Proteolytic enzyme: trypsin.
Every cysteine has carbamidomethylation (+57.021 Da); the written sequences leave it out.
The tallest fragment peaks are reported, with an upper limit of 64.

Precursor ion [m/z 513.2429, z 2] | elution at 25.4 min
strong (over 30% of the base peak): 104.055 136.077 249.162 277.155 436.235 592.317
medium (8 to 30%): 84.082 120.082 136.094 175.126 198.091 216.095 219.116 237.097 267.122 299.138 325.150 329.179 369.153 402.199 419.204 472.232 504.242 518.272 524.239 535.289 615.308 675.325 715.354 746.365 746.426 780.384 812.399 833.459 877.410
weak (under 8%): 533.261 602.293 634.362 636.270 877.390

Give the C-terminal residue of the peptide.
R (arginine).

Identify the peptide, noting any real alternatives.
QSAM(+15.99)GVFNR (secure)

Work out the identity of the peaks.
M immonium at 104.06, F immonium at 120.08, b2-H2O at 198.09, b2 at 216.10, y3-NH3 at 419.20, y3 at 436.24, precursor-H2O++ at 504.24, y4-NH3 at 518.27, y4 at 535.29, y5 at 592.32

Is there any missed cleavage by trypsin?
No.

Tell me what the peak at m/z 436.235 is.
Assignment for m/z 436.235: y3, i.e. the last 3 residues (FNR), charge 1+.